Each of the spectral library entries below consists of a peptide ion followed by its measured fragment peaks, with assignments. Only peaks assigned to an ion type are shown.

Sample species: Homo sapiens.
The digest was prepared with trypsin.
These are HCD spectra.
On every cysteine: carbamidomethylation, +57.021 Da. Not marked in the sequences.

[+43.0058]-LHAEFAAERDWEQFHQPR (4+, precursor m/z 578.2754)
    159.0909 11 = W immonium
    173.0919 58 = int AE-CO
    175.1186 18 = y1+
    201.0868 51 = int AE
    209.1026 24 = int HA
    219.1117 10 = int FA
    266.1592 12 = a2+
    272.1704 100 = y2+
    294.1556 76 = b2+
    365.1908 11 = b3+
    400.2287 40 = y3+
    494.2318 11 = b4+
    537.2875 92 = y4+
    684.3572 25 = y5+
    812.4183 18 = y6+
Estimated probability: 0.99